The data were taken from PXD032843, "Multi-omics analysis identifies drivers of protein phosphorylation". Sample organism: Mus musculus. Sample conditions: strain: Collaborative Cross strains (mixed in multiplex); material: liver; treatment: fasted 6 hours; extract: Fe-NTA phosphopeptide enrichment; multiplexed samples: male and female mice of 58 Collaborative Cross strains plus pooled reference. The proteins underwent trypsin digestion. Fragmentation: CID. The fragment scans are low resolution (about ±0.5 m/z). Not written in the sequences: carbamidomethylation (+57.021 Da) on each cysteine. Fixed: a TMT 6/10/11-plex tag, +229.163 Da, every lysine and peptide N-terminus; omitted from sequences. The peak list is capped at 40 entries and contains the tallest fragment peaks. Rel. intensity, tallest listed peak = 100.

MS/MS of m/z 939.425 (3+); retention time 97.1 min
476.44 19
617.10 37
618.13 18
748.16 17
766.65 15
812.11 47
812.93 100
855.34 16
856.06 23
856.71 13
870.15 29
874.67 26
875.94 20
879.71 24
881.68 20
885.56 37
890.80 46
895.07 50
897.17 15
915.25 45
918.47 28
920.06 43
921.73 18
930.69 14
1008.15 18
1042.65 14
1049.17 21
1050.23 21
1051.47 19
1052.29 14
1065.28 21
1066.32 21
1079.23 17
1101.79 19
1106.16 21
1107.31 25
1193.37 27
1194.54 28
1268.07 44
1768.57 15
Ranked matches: {"NVM(+15.99)SAFGLTDDQVSGPPS(+79.97)APTEDR": 0.85}
PTMs: oxidation on M3 and phosphorylation on S18
Calculated monoisotopic mass: 2815.2575 Da
Matched intensity: 28%
Bonds covered: 7 of 23
Species: Mus musculus
Order not shown by the fragments: N1-A5, G7-L8, T9-V13, P16-A19, P20-R24
Labelled peaks: 617.10 y(5) | 618.13 y(5) isotope | 748.16 b(5) | 812.11 b(13)++ | 856.06 b(14)++ | 895.07 b(6) | 1008.15 y(10)-H3PO4 | 1049.17 y(9) | 1065.28 b(8) | 1106.16 y(10) | 1193.37 y(11)